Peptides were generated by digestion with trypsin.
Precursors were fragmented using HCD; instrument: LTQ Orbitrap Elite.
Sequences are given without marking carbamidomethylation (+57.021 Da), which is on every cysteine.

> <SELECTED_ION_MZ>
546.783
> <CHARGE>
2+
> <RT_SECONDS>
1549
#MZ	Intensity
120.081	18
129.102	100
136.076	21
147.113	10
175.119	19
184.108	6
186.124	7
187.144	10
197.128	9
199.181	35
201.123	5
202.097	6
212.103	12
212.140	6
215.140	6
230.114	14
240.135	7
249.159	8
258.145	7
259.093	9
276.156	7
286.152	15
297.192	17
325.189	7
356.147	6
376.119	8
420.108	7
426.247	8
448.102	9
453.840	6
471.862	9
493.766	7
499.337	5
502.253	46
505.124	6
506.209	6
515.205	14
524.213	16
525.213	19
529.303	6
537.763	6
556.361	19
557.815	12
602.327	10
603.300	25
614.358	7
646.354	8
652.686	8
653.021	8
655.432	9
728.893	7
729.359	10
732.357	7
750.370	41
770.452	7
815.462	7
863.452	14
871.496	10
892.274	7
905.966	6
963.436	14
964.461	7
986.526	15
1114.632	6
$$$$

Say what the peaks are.
120.08 = imm F, 129.10 = y1-H2O, 147.11 = y1, 212.10 = b3-H2O, 230.11 = b3, 258.15 = y2-H2O, 276.16 = y2, 325.19 = b4-H2O, 356.15 = int(PEQ(deam)), 502.25 = y4, 603.30 = y5, 732.36 = y6-H2O, 750.37 = y6, 863.45 = y7

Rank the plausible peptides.
AGTLFTPEQ(deam)K
Certainty: secure
Other contenders: none

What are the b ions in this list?
b3.

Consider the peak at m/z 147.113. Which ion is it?
m/z 147.113 represents y1, namely the last residue (K), charge 1+.

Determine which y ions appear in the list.
y1, y2, y4, y5, y6 and y7.

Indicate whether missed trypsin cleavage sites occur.
None.